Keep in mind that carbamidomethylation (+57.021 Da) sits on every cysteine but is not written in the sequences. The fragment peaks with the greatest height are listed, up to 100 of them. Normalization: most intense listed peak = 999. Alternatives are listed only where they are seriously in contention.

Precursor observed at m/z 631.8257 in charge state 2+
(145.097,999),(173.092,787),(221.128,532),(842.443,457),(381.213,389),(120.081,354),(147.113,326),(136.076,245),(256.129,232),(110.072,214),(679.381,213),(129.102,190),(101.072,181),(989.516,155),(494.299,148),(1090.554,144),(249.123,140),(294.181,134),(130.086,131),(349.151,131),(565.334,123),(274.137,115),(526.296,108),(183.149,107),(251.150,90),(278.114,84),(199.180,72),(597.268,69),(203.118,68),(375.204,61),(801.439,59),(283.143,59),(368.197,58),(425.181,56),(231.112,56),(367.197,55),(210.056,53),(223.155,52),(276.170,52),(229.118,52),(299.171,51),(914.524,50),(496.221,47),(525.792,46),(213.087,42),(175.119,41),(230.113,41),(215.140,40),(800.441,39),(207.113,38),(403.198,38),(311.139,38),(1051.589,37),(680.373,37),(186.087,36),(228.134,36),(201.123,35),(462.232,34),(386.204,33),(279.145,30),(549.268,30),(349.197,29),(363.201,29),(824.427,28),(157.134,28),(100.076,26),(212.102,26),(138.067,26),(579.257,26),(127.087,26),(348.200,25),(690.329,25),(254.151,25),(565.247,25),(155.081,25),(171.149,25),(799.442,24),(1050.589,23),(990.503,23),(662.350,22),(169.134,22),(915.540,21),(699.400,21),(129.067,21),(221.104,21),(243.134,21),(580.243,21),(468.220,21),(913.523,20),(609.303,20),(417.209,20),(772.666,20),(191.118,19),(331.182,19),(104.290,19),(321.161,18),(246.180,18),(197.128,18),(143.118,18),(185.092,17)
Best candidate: TATFYNALSFK - 99%
Modifications: none
Error: +2.0 ppm
Explained intensity: 72%
Bonds covered: 9 of 10
Source protein: VWFA domain-containing protein (CELE_T19D12.4, O76836)
Species: Caenorhabditis elegans
Cleavage: one end was not made by the enzyme
Residues the ladder does not order: T1-A2
Peak labels: 120.08: imm F; 129.10: y1-18; 130.09: y1-17; 136.08: imm Y; 145.10: a2; 147.11: y1; 155.08: b2-18; 173.09: b2; 186.09: NA internal; 201.12: LS internal; 221.13: TF-28 internal; 231.11: TF-18 internal; 249.12: TF internal; 256.13: b3-18; 274.14: b3; 276.17: y2-18; 278.11: YN internal; 283.14: FY-28 internal; 294.18: y2; 299.17: NAL internal; 311.14: FY internal; 331.18: y6-18^2; 349.15: YNA internal; 363.20: y3-18; 381.21: y3; 386.20: NALS internal; 403.20: b4-18; 425.18: FYN internal; 462.23: YNAL internal; 494.30: y4; 496.22: FYNA internal; 565.33: y5; 662.35: y6-17; 679.38: y6; 824.43: y7-18; 842.44: y7; 989.52: y8; 1090.55: y9

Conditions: The study covers Caenorhabditis elegans and Homo sapiens. Peptides were produced with trypsin as the protease. Spectra from Q Exactive HF, fragmentation method HCD.